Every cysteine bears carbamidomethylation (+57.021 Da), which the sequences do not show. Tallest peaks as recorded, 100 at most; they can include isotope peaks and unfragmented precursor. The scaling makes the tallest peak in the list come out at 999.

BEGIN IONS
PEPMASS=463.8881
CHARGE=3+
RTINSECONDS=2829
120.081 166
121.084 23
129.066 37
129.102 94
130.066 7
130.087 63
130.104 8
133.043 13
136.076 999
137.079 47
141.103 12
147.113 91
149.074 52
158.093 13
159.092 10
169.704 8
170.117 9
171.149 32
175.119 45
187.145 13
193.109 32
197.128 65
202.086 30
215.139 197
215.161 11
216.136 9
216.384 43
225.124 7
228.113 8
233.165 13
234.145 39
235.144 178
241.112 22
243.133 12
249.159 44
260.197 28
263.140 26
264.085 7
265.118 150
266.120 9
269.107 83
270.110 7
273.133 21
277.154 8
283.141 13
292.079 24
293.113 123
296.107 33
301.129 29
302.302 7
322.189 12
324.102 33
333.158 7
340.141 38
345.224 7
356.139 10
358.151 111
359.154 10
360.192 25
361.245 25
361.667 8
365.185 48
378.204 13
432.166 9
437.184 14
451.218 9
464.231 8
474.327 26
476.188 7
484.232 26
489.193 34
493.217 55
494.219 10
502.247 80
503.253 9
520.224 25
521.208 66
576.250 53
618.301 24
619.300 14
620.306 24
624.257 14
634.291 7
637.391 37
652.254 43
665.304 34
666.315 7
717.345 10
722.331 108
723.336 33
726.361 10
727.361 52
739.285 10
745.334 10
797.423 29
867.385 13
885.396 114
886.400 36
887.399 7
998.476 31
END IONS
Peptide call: VYEIYGYHMSK (confidence 0.99)
Mods: none
Calculated monoisotopic mass: 1388.6435 Da
Intensity explained: 67%
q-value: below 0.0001
Source protein: Glucose 1,6-bisphosphate synthase (Pgm2l1, Q8CAA7)
Location: 477-487
Protein's organism: Mus musculus
Observed mass: 1388.642 Da
Residues whose order the peaks leave open: V1-Y2
Peak annotations: 129.102 (y1-H2O); 130.087 (y1-NH3); 130.104 (y1-H2O iso1); 136.076 (imm Y); 137.079 (imm Y iso1); 147.113 (y1); 215.139 (EI-CO internal); 216.136 (y2-H2O); 225.124 (EI-H2O internal); 234.145 (y2); 235.144 (a2); 241.112 (HM-CO internal); 243.133 (EI internal); 249.159 (IY-CO internal); 263.140 (b2); 265.118 (YE-CO internal); 266.120 (YE-CO internal iso1); 269.107 (HM internal); 270.110 (HM internal iso1); 273.133 (YH-CO internal); 277.154 (IY internal); 293.113 (YE internal); 301.129 (YH internal); 333.158 (y5 2+); 356.139 (HMS internal); 358.151 (GYH internal); 359.154 (GYH internal iso1); 361.667 (y6 2+); 365.185 (y3); 484.232 (y4-H2O); 489.193 (GYHM internal); 502.247 (y4); 503.253 (y4 iso1); 665.304 (y5); 722.331 (y6); 723.336 (y6 iso1); 867.385 (y7-H2O); 885.396 (y7); 886.400 (y7 iso1); 887.399 (y7 iso2); 998.476 (y8)

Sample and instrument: Organism: Mus musculus. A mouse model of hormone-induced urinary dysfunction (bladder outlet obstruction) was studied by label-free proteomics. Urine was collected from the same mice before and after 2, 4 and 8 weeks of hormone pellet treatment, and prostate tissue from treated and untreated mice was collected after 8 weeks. Digest: trypsin. Instrument: Q Exactive; fragmentation: HCD.